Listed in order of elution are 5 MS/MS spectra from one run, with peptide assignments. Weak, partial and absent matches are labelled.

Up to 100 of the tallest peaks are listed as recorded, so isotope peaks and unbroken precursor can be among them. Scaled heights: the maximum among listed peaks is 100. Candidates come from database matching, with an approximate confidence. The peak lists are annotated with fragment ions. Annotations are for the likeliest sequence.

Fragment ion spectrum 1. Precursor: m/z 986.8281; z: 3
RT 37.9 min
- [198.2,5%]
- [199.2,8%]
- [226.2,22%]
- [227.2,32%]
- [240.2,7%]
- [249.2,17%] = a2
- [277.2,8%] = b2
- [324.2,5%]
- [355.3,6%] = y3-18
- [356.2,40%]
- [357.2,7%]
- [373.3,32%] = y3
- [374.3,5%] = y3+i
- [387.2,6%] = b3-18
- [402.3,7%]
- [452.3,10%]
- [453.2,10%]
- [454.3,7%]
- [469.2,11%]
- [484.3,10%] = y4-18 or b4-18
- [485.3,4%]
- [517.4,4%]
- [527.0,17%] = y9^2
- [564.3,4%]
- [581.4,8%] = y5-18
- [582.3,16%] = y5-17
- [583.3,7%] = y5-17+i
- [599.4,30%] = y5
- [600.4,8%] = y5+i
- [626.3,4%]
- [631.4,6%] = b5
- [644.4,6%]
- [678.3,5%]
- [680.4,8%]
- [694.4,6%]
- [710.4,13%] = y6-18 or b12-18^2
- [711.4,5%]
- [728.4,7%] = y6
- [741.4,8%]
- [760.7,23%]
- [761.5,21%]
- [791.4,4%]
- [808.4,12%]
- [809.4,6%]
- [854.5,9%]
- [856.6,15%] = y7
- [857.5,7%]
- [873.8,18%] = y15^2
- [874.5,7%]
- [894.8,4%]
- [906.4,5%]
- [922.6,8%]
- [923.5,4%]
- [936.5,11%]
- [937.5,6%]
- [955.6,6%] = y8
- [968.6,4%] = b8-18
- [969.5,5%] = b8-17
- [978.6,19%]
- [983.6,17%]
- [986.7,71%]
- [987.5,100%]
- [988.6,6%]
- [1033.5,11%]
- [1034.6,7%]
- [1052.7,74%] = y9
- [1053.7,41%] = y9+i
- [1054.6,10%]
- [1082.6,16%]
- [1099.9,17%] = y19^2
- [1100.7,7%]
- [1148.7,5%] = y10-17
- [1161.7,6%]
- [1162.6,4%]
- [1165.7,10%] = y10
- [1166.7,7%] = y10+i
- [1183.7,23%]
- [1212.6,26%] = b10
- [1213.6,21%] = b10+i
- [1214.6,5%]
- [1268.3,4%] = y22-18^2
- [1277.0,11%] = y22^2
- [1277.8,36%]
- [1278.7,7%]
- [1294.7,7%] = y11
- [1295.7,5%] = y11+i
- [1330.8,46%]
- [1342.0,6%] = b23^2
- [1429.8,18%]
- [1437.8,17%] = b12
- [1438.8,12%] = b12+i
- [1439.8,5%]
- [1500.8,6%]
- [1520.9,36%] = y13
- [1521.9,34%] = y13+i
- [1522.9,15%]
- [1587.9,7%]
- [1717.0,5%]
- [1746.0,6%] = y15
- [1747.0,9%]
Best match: YIKPEEPEPEPQPEEIPVKEPEPEK with an M+1 precursor
Confidence: 0.75
Not ruled out: YIKPEEPEPEPQ[Deamidated]PEEIPVKEPEPEK, probability 0.10

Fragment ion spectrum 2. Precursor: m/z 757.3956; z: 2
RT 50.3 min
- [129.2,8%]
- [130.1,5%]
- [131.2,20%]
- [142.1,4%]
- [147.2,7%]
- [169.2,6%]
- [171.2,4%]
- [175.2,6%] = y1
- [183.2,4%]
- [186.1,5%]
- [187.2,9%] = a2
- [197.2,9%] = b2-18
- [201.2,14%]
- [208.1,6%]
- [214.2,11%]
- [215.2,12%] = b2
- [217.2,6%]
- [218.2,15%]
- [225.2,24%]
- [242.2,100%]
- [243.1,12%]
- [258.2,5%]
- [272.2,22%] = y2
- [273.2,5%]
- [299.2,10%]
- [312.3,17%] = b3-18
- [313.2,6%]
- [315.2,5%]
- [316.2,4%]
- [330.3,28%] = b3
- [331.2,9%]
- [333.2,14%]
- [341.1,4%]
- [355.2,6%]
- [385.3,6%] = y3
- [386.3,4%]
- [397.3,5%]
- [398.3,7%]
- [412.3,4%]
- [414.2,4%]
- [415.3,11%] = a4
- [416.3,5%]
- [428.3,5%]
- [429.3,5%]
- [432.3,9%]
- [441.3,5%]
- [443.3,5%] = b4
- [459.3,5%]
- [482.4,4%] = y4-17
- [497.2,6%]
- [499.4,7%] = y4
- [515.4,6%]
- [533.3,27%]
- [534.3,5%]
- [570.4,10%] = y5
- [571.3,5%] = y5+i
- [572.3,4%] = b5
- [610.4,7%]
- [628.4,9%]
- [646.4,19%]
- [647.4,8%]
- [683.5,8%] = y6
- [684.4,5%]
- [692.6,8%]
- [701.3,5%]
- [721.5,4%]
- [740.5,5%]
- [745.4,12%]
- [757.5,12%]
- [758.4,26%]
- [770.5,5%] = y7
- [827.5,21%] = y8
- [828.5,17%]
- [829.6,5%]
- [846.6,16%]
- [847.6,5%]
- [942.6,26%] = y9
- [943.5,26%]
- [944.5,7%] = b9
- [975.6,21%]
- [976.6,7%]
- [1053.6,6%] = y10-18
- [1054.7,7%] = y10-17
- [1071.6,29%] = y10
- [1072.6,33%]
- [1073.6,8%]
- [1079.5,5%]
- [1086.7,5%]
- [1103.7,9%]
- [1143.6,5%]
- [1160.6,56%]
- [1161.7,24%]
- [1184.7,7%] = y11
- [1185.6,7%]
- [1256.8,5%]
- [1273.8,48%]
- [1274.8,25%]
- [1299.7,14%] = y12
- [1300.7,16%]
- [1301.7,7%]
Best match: ITDIEN[Deamidated]GSLANIPR
Confidence: 0.98

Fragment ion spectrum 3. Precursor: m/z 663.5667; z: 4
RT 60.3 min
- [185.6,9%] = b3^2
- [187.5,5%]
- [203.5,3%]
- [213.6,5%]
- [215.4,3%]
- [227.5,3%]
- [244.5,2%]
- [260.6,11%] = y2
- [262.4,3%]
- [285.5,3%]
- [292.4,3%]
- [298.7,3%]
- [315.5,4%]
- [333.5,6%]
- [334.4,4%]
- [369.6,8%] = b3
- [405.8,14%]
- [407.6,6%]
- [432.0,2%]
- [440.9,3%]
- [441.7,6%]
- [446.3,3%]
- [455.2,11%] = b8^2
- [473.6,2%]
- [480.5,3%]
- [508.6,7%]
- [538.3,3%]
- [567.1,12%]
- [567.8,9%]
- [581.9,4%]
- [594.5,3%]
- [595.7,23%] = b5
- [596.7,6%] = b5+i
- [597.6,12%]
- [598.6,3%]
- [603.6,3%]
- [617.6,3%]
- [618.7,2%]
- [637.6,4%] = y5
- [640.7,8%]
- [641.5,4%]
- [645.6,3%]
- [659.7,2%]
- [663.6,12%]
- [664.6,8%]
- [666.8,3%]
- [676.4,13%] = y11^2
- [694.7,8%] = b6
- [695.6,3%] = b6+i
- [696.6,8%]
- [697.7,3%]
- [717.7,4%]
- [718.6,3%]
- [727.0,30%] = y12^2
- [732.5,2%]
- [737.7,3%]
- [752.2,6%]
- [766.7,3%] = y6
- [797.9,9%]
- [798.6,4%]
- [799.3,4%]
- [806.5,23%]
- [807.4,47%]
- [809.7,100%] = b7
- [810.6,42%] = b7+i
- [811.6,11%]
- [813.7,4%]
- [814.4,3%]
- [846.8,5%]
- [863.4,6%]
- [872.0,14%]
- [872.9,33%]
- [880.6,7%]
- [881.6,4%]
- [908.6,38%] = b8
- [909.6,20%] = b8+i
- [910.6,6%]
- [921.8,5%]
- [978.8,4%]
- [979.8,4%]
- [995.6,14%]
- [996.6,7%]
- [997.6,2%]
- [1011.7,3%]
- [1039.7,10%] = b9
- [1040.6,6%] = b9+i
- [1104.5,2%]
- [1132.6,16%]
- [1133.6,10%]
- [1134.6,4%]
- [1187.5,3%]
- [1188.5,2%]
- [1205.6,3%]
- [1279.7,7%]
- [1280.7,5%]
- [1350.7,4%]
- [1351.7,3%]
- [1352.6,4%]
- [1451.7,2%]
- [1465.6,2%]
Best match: LVRPEVDVMC[Carbamidomethyl]TAFHDN[Deamidated]EETFLK
Confidence: 0.60
Not ruled out: LVR[Deamidated]PEVDVMC[Carbamidomethyl]TAFHDNEETFLK, probability 0.10

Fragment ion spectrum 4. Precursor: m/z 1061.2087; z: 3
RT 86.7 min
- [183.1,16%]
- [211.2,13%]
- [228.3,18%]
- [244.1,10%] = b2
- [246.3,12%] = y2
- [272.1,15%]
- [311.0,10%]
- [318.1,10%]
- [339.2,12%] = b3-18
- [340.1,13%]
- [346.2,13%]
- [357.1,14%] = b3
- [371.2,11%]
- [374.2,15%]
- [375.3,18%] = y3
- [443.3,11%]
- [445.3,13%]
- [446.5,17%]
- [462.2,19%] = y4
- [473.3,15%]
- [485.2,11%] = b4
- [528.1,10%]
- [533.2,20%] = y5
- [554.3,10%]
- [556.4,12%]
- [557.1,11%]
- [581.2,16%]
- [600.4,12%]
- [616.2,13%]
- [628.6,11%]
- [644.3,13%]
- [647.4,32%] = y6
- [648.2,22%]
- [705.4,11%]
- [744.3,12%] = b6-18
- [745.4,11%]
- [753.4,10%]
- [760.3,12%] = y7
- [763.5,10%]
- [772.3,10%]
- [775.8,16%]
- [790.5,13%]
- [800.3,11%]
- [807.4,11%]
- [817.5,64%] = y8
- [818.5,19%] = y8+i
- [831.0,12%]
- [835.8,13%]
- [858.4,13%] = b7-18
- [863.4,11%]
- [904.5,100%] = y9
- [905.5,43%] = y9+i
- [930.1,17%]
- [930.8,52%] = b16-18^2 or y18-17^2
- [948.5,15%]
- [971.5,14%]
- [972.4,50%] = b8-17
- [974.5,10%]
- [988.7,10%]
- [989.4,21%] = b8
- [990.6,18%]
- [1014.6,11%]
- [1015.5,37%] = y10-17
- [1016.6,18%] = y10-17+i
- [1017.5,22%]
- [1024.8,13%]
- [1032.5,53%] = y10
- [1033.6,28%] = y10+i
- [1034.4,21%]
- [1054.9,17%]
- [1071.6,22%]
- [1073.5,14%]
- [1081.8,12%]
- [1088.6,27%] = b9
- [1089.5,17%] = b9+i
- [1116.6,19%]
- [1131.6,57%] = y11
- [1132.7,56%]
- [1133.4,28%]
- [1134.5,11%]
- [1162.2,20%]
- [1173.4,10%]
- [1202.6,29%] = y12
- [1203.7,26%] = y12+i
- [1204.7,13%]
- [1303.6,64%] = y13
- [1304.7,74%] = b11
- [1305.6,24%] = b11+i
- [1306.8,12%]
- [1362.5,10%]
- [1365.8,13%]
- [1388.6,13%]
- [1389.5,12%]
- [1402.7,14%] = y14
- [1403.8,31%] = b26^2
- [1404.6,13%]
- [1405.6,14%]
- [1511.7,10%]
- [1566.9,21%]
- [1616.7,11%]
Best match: ENLQNYNLVTDTPLYVTAVQSGINASEVK with an M+1 precursor
Confidence: 0.85

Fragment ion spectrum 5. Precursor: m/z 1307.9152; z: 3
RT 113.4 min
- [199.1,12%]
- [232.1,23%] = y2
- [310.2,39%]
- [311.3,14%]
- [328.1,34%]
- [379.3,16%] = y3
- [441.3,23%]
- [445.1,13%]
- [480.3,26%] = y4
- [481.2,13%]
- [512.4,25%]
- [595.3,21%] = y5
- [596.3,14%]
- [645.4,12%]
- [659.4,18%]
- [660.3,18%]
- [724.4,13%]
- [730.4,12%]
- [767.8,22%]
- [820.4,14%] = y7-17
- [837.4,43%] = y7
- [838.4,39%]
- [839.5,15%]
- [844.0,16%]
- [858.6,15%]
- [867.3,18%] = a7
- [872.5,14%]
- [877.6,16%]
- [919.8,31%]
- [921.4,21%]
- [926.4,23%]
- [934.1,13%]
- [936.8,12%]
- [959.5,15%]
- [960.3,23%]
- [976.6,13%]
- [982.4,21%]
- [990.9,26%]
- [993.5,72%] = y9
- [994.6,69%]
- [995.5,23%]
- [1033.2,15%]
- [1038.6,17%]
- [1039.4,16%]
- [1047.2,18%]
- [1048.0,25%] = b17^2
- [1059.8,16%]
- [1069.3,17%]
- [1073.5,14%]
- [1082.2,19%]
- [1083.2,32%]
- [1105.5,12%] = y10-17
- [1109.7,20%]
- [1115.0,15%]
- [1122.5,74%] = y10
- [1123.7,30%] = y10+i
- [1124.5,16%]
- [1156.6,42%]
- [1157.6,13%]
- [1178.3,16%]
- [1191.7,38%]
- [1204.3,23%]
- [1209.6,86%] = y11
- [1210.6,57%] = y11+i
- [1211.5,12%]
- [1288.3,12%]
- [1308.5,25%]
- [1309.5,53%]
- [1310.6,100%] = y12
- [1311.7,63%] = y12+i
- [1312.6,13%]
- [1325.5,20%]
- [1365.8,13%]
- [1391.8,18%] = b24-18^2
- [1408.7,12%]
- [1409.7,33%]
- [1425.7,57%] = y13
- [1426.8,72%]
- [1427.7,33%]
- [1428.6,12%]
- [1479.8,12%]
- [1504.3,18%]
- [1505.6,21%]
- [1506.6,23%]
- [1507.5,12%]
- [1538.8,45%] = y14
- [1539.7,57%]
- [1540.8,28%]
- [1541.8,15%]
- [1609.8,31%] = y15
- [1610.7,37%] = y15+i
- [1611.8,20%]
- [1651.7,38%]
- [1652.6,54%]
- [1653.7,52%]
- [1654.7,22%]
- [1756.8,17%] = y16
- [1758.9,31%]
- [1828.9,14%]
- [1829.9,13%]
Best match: C[Carbamidomethyl]PC[Carbamidomethyl]C[Carbamidomethyl]YGPLE[Methyl]C[Carbamidomethyl]PVFPTELAFALDTSEGVNQDTFGR
Confidence: 0.80

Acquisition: Sample species: Homo sapiens. Cryosections lysed in SDS buffer with sonication, reduced (TCEP), alkylated (IAA), S-Trap trypsin digestion; nano-LC C18 120 min gradient, DIA acquisition on Orbitrap with iRT standards; MaxQuant library-based LFQ. Recorded for this sample: material: skeletal muscle biopsy; clinical group: healthy (no neuromuscular disorder); extract: whole tissue protein lysate, tryptic digest. Proteins were proteolysed with trypsin. Spectra were acquired by HCD fragmentation; the instrument was Orbitrap Fusion Lumos. Fragment m/z values are accurate only to about 0.5.